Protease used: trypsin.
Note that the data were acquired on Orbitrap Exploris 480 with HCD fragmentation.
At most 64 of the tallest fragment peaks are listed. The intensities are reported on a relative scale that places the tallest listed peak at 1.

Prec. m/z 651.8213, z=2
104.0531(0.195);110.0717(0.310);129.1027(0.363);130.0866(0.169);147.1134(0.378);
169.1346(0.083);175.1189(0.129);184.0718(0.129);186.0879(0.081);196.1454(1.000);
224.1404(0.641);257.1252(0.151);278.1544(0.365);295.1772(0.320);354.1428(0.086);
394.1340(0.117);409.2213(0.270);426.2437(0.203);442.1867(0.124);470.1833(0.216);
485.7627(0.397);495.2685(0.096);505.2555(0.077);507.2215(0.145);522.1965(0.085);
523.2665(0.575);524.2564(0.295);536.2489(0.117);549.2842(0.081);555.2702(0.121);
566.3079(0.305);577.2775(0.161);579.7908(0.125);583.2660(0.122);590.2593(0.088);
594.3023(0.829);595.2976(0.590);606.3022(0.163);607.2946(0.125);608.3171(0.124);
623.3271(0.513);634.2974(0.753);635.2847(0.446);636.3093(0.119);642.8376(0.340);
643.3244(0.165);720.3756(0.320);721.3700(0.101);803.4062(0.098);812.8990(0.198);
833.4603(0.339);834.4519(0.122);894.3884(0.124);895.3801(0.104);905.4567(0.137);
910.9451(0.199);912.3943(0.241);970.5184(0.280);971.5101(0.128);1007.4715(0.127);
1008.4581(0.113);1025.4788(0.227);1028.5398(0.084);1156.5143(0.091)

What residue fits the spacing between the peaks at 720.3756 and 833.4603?
A residue mass of 113.0841, that of leucine or isoleucine (L/I), matches the observed gap of 113.0847.

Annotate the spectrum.
147.1134 [y1 +K], 278.1544 [y2 +M], 720.3756 [y6], 833.4603 [y7 +L], 970.5184 [y8 +H], 485.7627 [y8++], 579.7908 [y10++ +GM], 470.1833 [b5], 583.2660 [b6 +L], 912.3943 [b9 +NQS], 1025.4788 [b10 +L], 1156.5143 [b11 +M], 129.1027 [y1-H2O], 130.0866 [y1-NH3], 184.0718 [b3-H2O], 894.3884 [b9-H2O], 895.3801 [b9-NH3], 1007.4715 [b10-H2O], 1008.4581 [b10-NH3], 442.1867 [a5], 555.2702 [a6], 104.0531 [imm(M)], 110.0717 [imm(H)]

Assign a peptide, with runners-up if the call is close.
GSGMHLNQSLMK
Estimated probability: 0.99

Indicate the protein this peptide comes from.
Glutamine synthetase (SAMN02745219_02635, A0A1M6JKN4, Desulfofundulus thermosubterraneus), residues 240 to 251; it is shared, with other genes numbering 1.

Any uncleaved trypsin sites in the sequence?
Missed cleavages: none.

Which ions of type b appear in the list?
b5, b6, b9, b10 and b11.

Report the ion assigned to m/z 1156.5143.
The ion b11 gives the peak at m/z 1156.5143; it corresponds to the first 11 residues (GSGMHLNQSLM), charge 1+.